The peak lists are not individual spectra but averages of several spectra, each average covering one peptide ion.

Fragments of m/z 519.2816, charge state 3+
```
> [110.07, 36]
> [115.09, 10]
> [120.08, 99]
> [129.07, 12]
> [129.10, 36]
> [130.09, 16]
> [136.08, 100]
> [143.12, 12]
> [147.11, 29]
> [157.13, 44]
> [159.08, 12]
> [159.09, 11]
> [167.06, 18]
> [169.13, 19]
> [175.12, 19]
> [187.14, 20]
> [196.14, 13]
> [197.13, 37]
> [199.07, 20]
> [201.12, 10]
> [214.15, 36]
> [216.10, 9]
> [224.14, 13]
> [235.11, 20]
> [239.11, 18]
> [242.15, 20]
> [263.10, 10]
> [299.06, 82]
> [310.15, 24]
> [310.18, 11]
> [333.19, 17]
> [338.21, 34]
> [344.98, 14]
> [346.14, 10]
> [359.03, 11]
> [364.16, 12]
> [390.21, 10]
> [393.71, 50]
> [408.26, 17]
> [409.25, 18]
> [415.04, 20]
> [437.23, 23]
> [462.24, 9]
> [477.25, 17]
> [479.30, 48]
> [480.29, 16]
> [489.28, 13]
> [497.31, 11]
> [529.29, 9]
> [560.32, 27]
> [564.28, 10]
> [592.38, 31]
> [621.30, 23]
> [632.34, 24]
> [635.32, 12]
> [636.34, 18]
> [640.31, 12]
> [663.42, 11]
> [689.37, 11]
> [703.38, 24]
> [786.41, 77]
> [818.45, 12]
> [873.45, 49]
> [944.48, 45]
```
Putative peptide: QLLAALGCPEHLYK
Confidence: 99%
Other contenders: none found
Formula: C71H114N18O19S; Order not fixed by the main ion series: Q1-L2, L3-A5, L6-C8, H11-L12
Ion assignments: 147.11 y(1) | 310.18 y(2) | 560.32 y(4) | 689.37 y(5) | 786.41 y(6) | 393.71 y(6)(2+) | 242.15 b(2) | 497.31 b(5) | 129.10 y(1)-H2O | 130.09 y(1)-NH3 | 224.14 b(2)-H2O | 338.21 b(3)-NH3 | 408.26 b(4)-H2O | 409.25 b(4)-NH3 | 479.30 b(5)-H2O | 480.29 b(5)-NH3 | 592.38 b(6)-H2O | 214.15 a(2) | 364.16 internal-PEH | 477.25 internal-PEHL | 640.31 internal-PEHLY | 110.07 imm. H | 136.08 imm. Y

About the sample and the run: The biological source of the sample is Escherichia coli. Ion dissociation was performed by HCD.